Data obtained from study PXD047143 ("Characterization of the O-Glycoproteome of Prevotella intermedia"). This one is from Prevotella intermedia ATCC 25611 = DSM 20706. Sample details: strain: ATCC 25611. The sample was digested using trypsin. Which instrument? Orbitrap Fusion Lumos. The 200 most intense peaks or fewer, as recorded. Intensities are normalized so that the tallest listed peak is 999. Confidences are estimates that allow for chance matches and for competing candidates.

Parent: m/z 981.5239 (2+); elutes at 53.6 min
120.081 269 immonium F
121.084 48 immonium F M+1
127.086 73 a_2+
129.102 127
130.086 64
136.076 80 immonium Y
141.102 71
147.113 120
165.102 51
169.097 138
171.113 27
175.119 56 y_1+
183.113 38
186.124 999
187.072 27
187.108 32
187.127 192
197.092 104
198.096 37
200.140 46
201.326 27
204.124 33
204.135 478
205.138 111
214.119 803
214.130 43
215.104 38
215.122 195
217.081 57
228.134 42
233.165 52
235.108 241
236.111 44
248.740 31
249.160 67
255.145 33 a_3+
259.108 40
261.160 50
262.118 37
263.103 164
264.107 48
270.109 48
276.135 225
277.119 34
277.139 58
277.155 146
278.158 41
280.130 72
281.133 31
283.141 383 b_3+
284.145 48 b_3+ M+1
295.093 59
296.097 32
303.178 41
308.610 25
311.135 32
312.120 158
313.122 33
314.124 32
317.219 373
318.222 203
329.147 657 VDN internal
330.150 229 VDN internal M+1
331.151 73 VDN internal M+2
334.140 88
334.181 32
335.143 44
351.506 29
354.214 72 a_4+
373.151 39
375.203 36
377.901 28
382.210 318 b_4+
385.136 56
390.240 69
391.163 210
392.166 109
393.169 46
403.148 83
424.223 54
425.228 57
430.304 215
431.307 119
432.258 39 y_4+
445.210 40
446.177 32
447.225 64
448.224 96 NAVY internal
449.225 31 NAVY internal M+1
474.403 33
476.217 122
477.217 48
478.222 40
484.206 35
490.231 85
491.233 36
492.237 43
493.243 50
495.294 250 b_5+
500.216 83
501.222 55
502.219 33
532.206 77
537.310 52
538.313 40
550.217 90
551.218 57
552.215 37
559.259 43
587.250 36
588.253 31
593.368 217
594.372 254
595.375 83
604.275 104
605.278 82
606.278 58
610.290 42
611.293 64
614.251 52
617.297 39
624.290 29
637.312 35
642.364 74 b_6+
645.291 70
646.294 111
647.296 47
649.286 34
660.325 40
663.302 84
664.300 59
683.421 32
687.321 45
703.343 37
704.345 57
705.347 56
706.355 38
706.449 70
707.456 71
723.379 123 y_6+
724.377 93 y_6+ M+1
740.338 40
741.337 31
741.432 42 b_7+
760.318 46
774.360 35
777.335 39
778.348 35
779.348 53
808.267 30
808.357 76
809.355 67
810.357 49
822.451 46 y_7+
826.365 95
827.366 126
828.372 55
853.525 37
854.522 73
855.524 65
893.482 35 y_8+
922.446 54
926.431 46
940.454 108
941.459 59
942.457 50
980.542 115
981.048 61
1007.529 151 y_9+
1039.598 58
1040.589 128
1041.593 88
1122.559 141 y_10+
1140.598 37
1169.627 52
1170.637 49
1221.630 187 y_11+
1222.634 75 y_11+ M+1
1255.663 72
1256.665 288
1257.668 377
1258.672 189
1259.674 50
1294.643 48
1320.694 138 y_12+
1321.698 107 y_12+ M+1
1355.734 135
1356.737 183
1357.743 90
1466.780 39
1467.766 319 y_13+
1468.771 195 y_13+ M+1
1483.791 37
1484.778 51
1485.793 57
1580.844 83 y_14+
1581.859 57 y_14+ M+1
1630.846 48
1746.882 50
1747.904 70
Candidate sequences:
1) (+26)-AGQVLFVVDNAVYQSAVR (fairly high, 85%)
2) anything else (very low, 15%)
Matched intensity: 24%
Cleavages seen: 12 of 17
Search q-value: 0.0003